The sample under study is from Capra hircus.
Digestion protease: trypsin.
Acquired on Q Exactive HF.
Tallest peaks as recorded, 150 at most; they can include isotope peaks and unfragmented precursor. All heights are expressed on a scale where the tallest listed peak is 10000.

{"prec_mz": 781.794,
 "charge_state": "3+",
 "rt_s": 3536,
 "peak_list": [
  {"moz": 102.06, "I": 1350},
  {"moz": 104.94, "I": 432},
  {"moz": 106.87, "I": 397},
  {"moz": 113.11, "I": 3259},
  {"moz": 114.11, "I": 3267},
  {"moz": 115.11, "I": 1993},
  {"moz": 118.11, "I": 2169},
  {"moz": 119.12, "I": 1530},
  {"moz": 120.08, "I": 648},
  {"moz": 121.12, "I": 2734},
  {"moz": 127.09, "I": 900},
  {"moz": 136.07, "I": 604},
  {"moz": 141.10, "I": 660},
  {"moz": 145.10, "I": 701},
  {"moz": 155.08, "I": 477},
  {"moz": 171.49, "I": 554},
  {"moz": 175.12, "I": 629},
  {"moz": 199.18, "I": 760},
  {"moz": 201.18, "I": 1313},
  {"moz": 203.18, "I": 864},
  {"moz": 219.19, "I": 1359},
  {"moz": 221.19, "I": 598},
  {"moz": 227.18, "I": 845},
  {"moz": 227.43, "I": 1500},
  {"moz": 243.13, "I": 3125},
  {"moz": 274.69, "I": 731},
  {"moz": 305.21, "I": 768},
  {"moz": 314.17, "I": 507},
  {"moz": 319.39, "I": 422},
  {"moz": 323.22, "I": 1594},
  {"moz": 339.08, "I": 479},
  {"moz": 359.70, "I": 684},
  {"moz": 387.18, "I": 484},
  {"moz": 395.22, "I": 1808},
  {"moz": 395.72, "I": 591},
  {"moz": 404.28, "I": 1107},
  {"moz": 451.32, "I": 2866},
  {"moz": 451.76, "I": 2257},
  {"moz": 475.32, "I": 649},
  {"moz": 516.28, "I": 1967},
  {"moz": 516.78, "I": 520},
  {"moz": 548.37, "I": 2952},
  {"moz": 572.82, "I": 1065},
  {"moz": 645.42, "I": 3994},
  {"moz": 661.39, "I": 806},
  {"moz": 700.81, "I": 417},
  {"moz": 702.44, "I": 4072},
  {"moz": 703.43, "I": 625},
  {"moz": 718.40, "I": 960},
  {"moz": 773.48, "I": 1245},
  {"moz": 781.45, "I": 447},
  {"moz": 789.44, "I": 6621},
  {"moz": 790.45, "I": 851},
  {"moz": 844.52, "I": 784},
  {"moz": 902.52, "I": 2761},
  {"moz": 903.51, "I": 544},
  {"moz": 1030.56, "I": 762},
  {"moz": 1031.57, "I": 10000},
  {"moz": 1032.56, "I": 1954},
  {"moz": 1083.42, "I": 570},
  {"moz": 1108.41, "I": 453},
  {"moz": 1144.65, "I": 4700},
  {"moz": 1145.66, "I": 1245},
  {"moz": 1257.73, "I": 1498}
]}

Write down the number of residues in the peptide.
Residue count: 18.

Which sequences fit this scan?
[+304.2054]-VAGEGALELLLEAAGPPK[+304.2054]
Assignment confidence: high

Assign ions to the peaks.
y1 451.32, y2 548.37, y2^2+ 274.69, y3 645.42, y3^2+ 323.22, y4 702.44, y5 773.48, y6 844.52, b1 404.28, b2 475.32, b4 661.39, b5 718.40, b6 789.44, b7 902.52, b8 1031.57, b9 1144.65, b10 1257.73, internal GP-CO 127.09, internal GP 155.08, internal LL-CO 199.18, internal LL 227.18, internal LE 243.13, internal ALE 314.17, E immonium 102.06, tag reporter 113.11, tag reporter 114.11, tag reporter 115.11, tag reporter 118.11, tag reporter 119.12, tag reporter 121.12, b8 M+1 1032.56, b9 M+1 1145.66

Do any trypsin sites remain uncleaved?
Missed sites: 0.

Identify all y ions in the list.
y1, y2, y3, y4, y5 and y6.